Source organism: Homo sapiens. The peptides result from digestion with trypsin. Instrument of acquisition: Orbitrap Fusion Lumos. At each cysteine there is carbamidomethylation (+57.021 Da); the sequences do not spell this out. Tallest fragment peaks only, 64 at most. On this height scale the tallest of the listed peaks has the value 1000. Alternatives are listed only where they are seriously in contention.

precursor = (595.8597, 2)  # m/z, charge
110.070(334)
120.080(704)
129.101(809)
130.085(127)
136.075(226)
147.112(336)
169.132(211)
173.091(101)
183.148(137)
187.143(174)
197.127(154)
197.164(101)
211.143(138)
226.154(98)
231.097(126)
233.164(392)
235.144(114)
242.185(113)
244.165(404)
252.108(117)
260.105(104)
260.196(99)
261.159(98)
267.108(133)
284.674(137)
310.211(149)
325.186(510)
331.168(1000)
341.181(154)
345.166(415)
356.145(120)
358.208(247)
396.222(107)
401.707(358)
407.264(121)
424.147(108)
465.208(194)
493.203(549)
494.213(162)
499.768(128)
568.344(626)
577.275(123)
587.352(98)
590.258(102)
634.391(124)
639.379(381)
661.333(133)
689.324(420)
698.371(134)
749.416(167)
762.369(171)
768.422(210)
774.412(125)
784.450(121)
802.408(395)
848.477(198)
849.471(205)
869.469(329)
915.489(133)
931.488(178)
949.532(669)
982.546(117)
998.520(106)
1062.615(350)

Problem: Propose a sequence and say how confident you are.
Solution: KLTVDVQFLK
Match confidence: confident, 99%

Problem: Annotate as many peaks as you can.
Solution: 147.112 y1, 260.196 y2, 407.264 y3, 634.391 y5, 749.416 y6, 848.477 y7, 949.532 y8, 1062.615 y9, 242.185 b2, 784.450 b7, 129.101 y1-H2O, 130.085 y1-NH3, 120.080 imm. F

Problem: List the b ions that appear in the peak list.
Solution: b2 and b7.